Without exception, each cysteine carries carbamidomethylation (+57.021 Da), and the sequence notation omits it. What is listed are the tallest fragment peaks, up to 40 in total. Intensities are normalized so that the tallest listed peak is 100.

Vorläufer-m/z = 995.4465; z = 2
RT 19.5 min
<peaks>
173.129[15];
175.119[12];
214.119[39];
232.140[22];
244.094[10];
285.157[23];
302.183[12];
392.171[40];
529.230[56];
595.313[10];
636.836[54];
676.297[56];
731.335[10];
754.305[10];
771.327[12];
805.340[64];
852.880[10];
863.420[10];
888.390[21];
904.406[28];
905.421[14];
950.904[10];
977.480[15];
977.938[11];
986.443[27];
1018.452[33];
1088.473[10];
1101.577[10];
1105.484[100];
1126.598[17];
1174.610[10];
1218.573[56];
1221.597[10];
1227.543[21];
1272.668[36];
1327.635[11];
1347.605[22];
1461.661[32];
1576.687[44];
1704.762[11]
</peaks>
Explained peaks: 175.119 is y1, 214.119 is b2, 232.140 is y2, 244.094 is int. QD, 285.157 is b3, 392.171 is y3, 529.230 is y4, 676.297 is y5, 731.335 is y12 2+, 754.305 is b7-NH3, 771.327 is b7, 805.340 is y6, 852.880 is y14 2+, 888.390 is y15 2+, 904.406 is y7, 986.443 is precursor-NH3 2+, 1018.452 is y8, 1088.473 is y9-NH3, 1105.484 is y9, 1218.573 is y10, 1347.605 is y11, 1461.661 is y12, 1576.687 is y13, 1704.762 is y14
Top candidate: VNAQDNELSNVEFHCGR at M+1
P(correct): 0.90
Theoretical neutral mass: 1987.8806 Da
Intensity explained: 74%
Cleavages seen: 15 of 16
From protein: tRNA (uracil-5-)-methyltransferase homolog A (TRMT2A, Q8IZ69)
Residues: 472-488
Taxon: Homo sapiens
Order taken from the database: V1-N2

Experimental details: The sample material stems from Homo sapiens. Recorded for this sample: run type: fraction series; strain: Hep3B; material: cells; health: hepatocellular carcinoma; method: Q Exactive, data-dependent LC-MS/MS; fraction: fraction 22. Fragmentation method: HCD.